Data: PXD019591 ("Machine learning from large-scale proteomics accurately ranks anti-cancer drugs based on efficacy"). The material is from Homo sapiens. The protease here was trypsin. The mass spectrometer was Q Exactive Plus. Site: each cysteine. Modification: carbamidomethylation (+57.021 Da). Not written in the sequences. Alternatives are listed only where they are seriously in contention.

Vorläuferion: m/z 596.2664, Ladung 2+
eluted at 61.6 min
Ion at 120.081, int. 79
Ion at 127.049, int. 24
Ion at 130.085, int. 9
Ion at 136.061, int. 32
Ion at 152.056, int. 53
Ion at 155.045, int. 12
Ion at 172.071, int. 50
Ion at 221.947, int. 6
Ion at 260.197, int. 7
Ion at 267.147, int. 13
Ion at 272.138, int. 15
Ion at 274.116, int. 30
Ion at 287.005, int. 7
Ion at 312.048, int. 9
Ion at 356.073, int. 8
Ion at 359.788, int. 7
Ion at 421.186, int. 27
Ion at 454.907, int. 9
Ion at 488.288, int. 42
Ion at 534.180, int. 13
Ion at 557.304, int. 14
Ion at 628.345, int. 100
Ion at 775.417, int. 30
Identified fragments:
- 260.197: y2 +LK
- 488.288: y4 +PM
- 172.071: b2 +GN
- 130.085: y1-NH3
- 557.304: y5-H3PO4
- 628.345: y6-H3PO4
- 775.417: y7-H3PO4
- 155.045: b2-NH3
- 120.081: immonium F
ID: GNFFAS[Phospho]PMLK - very high, 99%
Precursor mass error: -1.1 ppm
Intensity explained: 58%
Organism: Homo sapiens